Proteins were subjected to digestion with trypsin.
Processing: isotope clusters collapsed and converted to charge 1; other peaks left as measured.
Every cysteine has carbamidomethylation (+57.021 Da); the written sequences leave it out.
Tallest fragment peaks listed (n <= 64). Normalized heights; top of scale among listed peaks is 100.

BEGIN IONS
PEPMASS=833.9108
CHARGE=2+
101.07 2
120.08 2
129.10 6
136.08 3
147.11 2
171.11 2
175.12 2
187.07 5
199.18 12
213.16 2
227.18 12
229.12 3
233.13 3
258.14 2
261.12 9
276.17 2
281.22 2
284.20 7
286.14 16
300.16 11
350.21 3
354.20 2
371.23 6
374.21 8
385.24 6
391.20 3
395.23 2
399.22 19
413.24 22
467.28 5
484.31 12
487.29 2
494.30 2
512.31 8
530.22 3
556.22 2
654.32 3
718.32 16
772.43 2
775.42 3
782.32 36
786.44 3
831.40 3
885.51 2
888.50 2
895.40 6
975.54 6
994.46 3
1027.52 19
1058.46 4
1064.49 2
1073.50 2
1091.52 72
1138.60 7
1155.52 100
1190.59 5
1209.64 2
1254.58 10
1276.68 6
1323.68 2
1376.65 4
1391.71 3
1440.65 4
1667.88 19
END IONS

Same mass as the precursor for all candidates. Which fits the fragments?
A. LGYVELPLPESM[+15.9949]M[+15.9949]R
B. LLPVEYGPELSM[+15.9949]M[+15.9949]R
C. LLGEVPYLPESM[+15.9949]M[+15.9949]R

Choice C (LLGEVPYLPESM[+15.9949]M[+15.9949]R). How many b and y ions does each candidate match? 7 for A, 6 for B and 14 for C.

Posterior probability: 99%
Matched peaks: 136.08: Y immonium, 171.11: internal LG, 175.12: y_1, 187.07: internal GE, 199.18: a_2, 227.18: b_2, 229.12: internal EV, 233.13: internal PY-CO, 261.12: internal PY, 284.20: b_3, 286.14: internal GEV, 300.16: internal LGE, 374.21: internal PYL, 385.24: a_4, 395.23: b_4-H2O, 399.22: internal LGEV, 413.24: b_4, 484.31: a_5, 494.30: b_5-H2O, 512.31: b_5, 556.22: y_4, 718.32: y_6-CH4SO, 772.43: b_7, 782.32: y_6, 831.40: y_7-CH4SO, 885.51: b_8, 895.40: y_7, 994.46: y_8-CH4SO, 1058.46: y_8, 1091.52: y_9-CH4SO, 1155.52: y_9, 1190.59: y_10-CH4SO, 1254.58: y_10, 1376.65: y_12-CH4SO, 1440.65: y_12